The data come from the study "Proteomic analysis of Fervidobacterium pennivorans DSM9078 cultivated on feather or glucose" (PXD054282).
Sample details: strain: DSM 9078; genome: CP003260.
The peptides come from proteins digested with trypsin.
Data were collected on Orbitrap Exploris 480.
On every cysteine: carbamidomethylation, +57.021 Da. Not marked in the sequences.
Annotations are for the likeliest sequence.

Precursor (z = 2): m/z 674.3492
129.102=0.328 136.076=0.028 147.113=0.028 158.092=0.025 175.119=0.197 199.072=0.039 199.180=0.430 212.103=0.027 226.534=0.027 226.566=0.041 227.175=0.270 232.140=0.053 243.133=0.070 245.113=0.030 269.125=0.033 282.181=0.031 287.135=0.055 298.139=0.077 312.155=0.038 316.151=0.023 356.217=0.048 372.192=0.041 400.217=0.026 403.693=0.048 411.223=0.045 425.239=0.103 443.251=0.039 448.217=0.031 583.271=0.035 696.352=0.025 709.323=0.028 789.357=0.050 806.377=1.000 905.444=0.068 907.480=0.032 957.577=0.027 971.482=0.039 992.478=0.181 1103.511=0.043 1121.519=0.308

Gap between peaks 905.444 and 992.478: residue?
Observed difference: 87.034. Matching residue: serine (S). Residue mass: 87.032.

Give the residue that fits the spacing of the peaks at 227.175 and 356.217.
The spacing of 129.042 matches glutamate (E), whose residue mass is 129.043.

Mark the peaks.
158.092 is y1-NH3; 175.119 is y1; 199.180 is a2; 212.103 is int PN; 227.175 is b2; 232.140 is y2; 243.133 is int IE; 298.139 is int ESV-H2O; 316.151 is int ESV; 356.217 is b3; 403.693 is y7 2+; 425.239 is b4-H2O; 443.251 is b4; 448.217 is y4; 709.323 is y6; 789.357 is y7-NH3; 806.377 is y7; 905.444 is y8; 992.478 is y9; 1103.511 is y10-H2O; 1121.519 is y10

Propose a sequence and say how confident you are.
1) LIESVPNFSEGR (prob. 0.99)

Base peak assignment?
Ion: y7. m/z: 806.377. Corresponds to the last 7 residues (PNFSEGR), charge 1+.